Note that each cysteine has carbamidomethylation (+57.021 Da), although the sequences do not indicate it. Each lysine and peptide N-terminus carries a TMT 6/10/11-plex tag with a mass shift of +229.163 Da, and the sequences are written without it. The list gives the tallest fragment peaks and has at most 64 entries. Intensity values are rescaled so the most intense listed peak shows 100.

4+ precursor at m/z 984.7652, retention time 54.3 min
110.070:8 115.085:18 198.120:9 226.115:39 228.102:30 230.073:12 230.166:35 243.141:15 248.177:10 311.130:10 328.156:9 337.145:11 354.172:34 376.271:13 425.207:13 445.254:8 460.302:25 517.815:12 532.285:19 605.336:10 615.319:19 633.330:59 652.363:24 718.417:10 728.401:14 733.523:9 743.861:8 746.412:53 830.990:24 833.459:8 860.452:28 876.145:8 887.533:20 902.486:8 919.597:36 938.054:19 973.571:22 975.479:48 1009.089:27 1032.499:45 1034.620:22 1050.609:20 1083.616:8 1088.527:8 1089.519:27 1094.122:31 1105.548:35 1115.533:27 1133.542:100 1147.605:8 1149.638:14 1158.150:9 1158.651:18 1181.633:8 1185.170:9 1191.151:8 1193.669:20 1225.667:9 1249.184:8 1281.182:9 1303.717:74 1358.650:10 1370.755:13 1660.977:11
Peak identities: b9 at 1133.542, y7 at 1303.717, b4 at 633.330, b5 at 746.412, b7 at 975.479, b8 at 1032.499, int PQ at 226.115, y3 at 919.597, cleaved tag at 230.166, a9 at 1105.548, int PQQ at 354.172, b6 at 860.452, b9-H2O at 1115.533, y12^2+ at 1009.089, y3^2+ at 460.302, y7^2+ at 652.363, y8^2+ at 830.990, y4 at 1034.620, y11^2+ at 973.571, y9^2+ at 887.533, y16-CH4SO^2+ at 1193.669, b4-H2O at 615.319, y10^2+ at 938.054, b3 at 532.285, y5 at 1149.638, b5-H2O at 728.401, y1 at 376.271, int PQQA at 425.207, int NN[Deamidated] at 230.073, y4^2+ at 517.815, y8 at 1660.977, a5 at 718.417, a4 at 605.336, b11 at 1358.650, y2 at 733.523, int PQ-CO at 198.120, y16^2+ at 1225.667, y17-NH3^2+ at 1281.182, int QQA at 328.156, b2 at 445.254, y15-NH3^2+ at 1181.633
Proposed sequence: NTSTINN[Deamidated]GTPQQAQSM[Oxidation]AATIKPGDDWKK
Chance of being right: 99%
PTMs: deamidation on N7 and oxidation on M16
Theoretical neutral mass: 3935.0870 Da
Precursor mass error: -14.0 ppm
Explained intensity: 78%
Protein match: Probable ATP-dependent RNA helicase DDX6 (Ddx6, P54823)
Organism: Mus musculus
Neutral mass: 3935.032 Da

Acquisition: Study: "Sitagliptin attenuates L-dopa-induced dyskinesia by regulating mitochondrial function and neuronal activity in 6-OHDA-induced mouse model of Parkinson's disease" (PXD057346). Material from Mus musculus was analysed. Sample conditions: run type: fraction series; material: striatum; mixed conditions: vehicle + L-dopa and sitagliptin + L-dopa; fraction: fraction 07. Digested with trypsin. Which instrument and fragmentation? Orbitrap Exploris 240 and HCD.